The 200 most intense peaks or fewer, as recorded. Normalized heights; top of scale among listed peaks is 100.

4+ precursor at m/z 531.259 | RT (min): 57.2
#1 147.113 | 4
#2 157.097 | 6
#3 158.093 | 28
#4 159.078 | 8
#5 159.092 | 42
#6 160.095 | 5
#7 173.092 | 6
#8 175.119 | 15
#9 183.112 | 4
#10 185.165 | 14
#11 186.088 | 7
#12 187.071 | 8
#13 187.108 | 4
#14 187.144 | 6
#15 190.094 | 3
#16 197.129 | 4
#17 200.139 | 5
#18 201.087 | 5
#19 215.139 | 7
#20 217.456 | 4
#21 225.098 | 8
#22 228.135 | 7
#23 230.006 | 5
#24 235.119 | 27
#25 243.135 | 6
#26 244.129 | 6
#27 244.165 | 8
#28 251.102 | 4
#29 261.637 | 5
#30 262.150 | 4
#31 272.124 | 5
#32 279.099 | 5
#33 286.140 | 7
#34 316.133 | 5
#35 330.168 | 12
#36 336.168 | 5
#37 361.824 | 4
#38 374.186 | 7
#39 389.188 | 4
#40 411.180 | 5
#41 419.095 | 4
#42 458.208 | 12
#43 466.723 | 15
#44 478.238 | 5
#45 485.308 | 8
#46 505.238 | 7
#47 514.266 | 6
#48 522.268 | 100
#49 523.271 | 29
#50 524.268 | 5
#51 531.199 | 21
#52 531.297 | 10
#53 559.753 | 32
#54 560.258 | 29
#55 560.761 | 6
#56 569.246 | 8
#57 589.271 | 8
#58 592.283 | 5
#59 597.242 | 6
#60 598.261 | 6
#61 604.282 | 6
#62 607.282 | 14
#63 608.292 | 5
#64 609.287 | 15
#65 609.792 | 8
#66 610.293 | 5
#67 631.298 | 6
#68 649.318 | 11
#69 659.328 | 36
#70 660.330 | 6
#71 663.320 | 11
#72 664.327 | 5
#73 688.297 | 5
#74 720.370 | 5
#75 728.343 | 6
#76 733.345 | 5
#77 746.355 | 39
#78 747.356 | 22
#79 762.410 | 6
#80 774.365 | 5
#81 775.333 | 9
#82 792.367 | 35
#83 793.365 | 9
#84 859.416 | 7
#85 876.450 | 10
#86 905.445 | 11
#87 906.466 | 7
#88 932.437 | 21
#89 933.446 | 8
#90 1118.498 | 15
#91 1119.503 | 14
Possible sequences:
1. NAPHTAAELVGEWSHPYSR (prob. 0.99)
Calculated monoisotopic mass: 2121.0028 Da | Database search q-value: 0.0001 | Measured neutral mass: 2121.007 Da | Order not fixed by the main ion series: N1-A2, P3-A6, G11-E12, P16-Y17
Peak annotations: 522.268: y4, 159.092: imm. W, 746.355: y6, 659.328: y5, 792.367: b8, 559.753: y9++, 560.258: y9++ isotope, 523.271: y4 isotope, 158.093: a2, 235.119: internal PH, 747.356: y6 isotope, 932.437: y7, 175.119: y1, 609.287: y10++, 1118.498: y9, 466.723: y7++, 607.282: internal PHTAAE, 1119.503: y9 isotope, 330.168: y5++, 458.208: y7-NH3++, 663.320: b7, 905.445: b9, 775.333: b8-NH3, 793.365: b8 isotope, 225.098: internal SH, 609.792: y10++ isotope, 187.071: internal GE, 933.446: y7 isotope, 159.078: internal GE-CO, 215.139: internal EL-CO, 186.088: b2, 505.238: y4-NH3, 286.140: internal VGE, 560.761: y9++ 2nd isotope, 173.092: internal TA, 728.343: y6-H2O, 157.097: internal VG, 660.330: y5 isotope, 244.129: internal TAA, 243.135: internal EL, 411.180: internal WSH, 592.283: b6, 610.293: y10++ 2nd isotope, 478.238: internal PHTAA, 160.095: imm. W isotope, 201.087: internal AE, 261.637: y4++, 272.124: internal AAE, 336.168: internal PHT, 664.327: b7 isotope, 262.150: y2, 251.102: internal YS

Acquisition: The digest was prepared with trypsin. Run on Q Exactive, fragmented with HCD.